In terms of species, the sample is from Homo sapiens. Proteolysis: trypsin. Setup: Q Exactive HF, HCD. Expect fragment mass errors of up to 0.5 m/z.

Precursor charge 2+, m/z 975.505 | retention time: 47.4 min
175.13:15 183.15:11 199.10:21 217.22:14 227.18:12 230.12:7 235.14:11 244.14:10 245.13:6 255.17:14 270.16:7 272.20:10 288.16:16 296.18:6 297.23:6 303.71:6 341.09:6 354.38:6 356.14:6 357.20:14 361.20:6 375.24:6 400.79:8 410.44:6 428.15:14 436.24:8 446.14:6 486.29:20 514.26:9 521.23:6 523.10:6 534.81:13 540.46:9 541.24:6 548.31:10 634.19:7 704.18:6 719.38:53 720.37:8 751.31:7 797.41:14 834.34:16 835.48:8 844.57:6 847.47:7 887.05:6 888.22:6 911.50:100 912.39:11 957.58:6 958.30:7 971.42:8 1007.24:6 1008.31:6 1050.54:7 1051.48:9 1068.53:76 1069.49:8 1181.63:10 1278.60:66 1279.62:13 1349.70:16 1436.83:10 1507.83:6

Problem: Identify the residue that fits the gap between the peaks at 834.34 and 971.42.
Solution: The match is histidine (H): gap 137.08, residue mass 137.06.

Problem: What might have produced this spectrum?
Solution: ILSEASAPIPHDGNLYPR (high, 99%)

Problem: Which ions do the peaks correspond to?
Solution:
175.13 y1
199.10 a2
227.18 b2
255.17 y2-NH3
272.20 y2
296.18 b3-H2O
486.29 a5
514.26 b5
534.81 y9 2+
548.31 y4
719.38 y6
720.37 y6 isotope
751.31 b8-H2O
834.34 y7
835.48 y7 isotope
971.42 y8
1050.54 y9-H2O
1051.48 y9-NH3
1068.53 y9
1069.49 y9 isotope
1181.63 y10
1278.60 y11
1279.62 y11 isotope
1349.70 y12
1436.83 y13
1507.83 y14

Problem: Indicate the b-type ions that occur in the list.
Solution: b2 and b5.

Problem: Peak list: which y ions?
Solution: y1, y2, y4, y6, y7, y8, y9, y10, y11, y12, y13 and y14.